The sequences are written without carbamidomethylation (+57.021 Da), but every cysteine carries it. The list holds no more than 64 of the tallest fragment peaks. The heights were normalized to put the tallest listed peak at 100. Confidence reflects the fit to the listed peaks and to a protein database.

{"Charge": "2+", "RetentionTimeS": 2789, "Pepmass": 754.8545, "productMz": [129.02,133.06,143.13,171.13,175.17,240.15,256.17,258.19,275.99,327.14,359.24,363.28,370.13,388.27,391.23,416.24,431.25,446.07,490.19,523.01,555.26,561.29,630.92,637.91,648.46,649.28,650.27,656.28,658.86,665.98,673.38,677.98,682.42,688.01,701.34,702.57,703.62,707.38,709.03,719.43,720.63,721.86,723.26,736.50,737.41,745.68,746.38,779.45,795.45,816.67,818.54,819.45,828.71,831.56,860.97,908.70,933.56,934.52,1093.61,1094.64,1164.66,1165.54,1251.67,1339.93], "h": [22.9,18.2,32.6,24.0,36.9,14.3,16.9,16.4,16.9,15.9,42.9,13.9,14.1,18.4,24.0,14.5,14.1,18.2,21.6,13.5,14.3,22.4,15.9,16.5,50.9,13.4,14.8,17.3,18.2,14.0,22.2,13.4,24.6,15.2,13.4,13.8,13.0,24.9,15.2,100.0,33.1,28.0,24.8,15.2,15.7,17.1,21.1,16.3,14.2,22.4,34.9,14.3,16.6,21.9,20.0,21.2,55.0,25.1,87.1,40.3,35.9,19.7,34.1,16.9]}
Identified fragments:
143.13: a2+
171.13: b2+
175.17: y1+
240.15: b3-H2O+
258.19: b3+
388.27: a5+
391.23: y3+
416.24: b5+
490.19: y4+
561.29: y5+
648.46: y6+
649.28: y6+ iso1
673.38: b7-H2O+
719.43: y7+
720.63: y7+ iso1
818.54: y8+
819.45: y8+ iso1
933.56: y9+
934.52: y9+ iso1
1093.61: y10+
1094.64: y10+ iso1
1164.66: y11+
1165.54: y11+ iso1
1251.67: y12+
Possible identities:
- GLSSACDVASAVSER [confident]
Precursor mass error: +0.5 ppm; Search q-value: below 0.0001; Precursor neutral mass: 1507.694 Da

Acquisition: The sample comes from Toxoplasma gondii. Isolated conoid preparation run on 12% Bis-Tris SDS-PAGE, lanes cut into three sections and pooled, in-gel trypsin digestion; 2 h gradient on C18 CSH nanocolumn, Orbitrap Eclipse OT-IT-HCD. The proteins were cleaved with trypsin. Instrument | Orbitrap Eclipse. Fragments were measured at unit resolution, so match them within 0.5 m/z.